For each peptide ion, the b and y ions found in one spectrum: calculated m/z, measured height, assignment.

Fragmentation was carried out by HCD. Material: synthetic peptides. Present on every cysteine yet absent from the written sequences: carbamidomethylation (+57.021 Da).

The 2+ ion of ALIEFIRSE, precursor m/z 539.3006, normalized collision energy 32
(185.128 | 29) b2
(235.092 | 2) y2
(298.213 | 7) b3
(326.177 | 1) y5^2
(391.194 | 12) y3
(427.255 | 3) b4
(447.240 | 2) y7^2
(504.278 | 19) y4
(651.346 | 69) y5
(780.389 | 100) y6
(843.509 | 2) b7
(893.473 | 61) y7
(1006.557 | 2) y8

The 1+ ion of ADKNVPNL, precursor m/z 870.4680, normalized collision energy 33
(187.071 | 2) b2
(246.145 | 11) y2
(315.166 | 30) b3
(343.198 | 65) y3
(429.209 | 98) b4
(442.266 | 16) y4
(528.278 | 100) b5
(625.330 | 5) b6

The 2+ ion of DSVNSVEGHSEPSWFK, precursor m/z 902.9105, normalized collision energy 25
(147.113 | 25) y1
(203.066 | 7) b2
(294.181 | 52) y2
(302.135 | 8) b3
(416.178 | 15) b4
(480.261 | 15) y3
(503.210 | 18) b5
(567.293 | 4) y4
(602.278 | 12) b6
(651.809 | 6) y11^2
(664.345 | 100) y5
(695.325 | 24) y12^2
(731.321 | 11) b7
(752.347 | 69) y13^2
(756.323 | 5) b14^2
(793.388 | 22) y6
(801.881 | 28) y14^2
(829.858 | 8) b15^2
(845.397 | 60) y15^2
(880.420 | 53) y7
(925.401 | 29) b9
(1012.433 | 13) b10
(1017.479 | 29) y8
(1074.500 | 64) y9
(1141.476 | 58) b11
(1203.543 | 63) y10
(1302.611 | 13) y11
(1325.560 | 7) b13
(1389.643 | 12) y12
(1503.686 | 6) y13
(1511.640 | 5) b14

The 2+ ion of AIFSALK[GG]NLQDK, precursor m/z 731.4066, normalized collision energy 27
(147.113 | 7) y1
(185.128 | 31) b2
(262.140 | 22) y2
(332.197 | 15) b3
(390.198 | 12) y3
(419.229 | 13) b4
(486.777 | 5) y7^2
(490.266 | 12) b5
(503.282 | 10) y4
(522.296 | 10) y8^2
(565.812 | 22) y9^2
(603.350 | 9) b6
(617.325 | 41) y5
(639.346 | 100) y10^2
(695.888 | 6) y11^2
(845.488 | 14) b7
(859.463 | 53) y6
(959.531 | 3) b8
(972.547 | 47) y7
(1043.584 | 33) y8
(1072.615 | 7) b9
(1130.616 | 55) y9
(1200.674 | 9) b10
(1277.685 | 39) y10
(1315.700 | 6) b11

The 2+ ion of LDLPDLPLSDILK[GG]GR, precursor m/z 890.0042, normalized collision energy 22
(229.118 | 2) b2
(232.140 | 8) y2
(342.202 | 5) b3
(439.255 | 3) b4
(474.278 | 4) y3
(554.282 | 10) b5
(556.825 | 2) y9^2
(587.362 | 3) y4
(613.367 | 3) y10^2
(667.366 | 33) b6
(670.880 | 1) y11^2
(700.446 | 2) y5
(719.407 | 100) y12^2
(764.419 | 2) b7
(775.949 | 41) y13^2
(815.473 | 4) y6
(833.462 | 3) y14^2
(877.503 | 2) b8
(902.505 | 6) y7
(964.535 | 2) b9
(1015.589 | 2) y8
(1079.562 | 2) b10
(1112.642 | 77) y9
(1192.646 | 2) b11
(1225.726 | 6) y10
(1305.730 | 2) b12
(1340.753 | 3) y11
(1437.806 | 9) y12
(1547.868 | 5) b13

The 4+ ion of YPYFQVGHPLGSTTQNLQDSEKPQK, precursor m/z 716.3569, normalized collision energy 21
(624.322 | 100) y17^3
(813.747 | 33) y22^3
(831.421 | 33) y7
(868.101 | 100) y23^3
(900.452 | 33) y24^3

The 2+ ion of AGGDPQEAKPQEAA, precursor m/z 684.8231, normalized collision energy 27
(129.066 | 3) b2
(161.092 | 3) y2
(186.087 | 5) b3
(290.135 | 2) y3
(301.114 | 25) b4
(398.167 | 3) b5
(515.246 | 19) y5
(534.770 | 100) y10^2
(540.259 | 1) b11^2
(592.283 | 3) y11^2
(604.781 | 10) b12^2
(620.794 | 1) y12^2
(640.299 | 13) b13^2
(643.341 | 11) y6
(649.305 | 2) y13^2
(655.268 | 11) b7
(714.378 | 13) y7
(726.305 | 13) b8
(843.421 | 11) y8
(854.400 | 5) b9
(951.453 | 1) b10
(971.479 | 3) y9
(1068.532 | 20) y10
(1079.512 | 3) b11
(1208.554 | 1) b12

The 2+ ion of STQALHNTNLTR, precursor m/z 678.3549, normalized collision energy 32
(175.119 | 13) y1
(189.087 | 7) b2
(276.167 | 6) y2
(317.146 | 21) b3
(388.183 | 45) b4
(389.251 | 3) y3
(428.225 | 28) y7^2
(484.233 | 3) b9^2
(484.767 | 11) y8^2
(501.267 | 7) b5
(503.294 | 5) y4
(520.286 | 11) y9^2
(584.315 | 12) y10^2
(604.341 | 15) y5
(634.839 | 11) y11^2
(638.326 | 13) b6
(718.384 | 60) y6
(752.369 | 3) b7
(855.443 | 100) y7
(967.459 | 2) b9
(968.527 | 39) y8
(1039.564 | 30) y9
(1080.543 | 4) b10
(1167.623 | 10) y10
(1181.591 | 2) b11

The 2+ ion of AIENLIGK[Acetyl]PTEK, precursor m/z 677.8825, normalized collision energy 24
(147.113 | 3) y1
(185.128 | 15) b2
(276.155 | 2) y2
(314.171 | 6) b3
(428.214 | 15) b4
(474.256 | 44) y4
(541.298 | 39) b5
(585.822 | 7) y10^2
(644.361 | 11) y5
(654.382 | 13) b6
(701.383 | 100) y6
(711.404 | 2) b7
(814.467 | 77) y7
(881.509 | 8) b8
(927.551 | 12) y8
(1041.594 | 18) y9
(1170.636 | 15) y10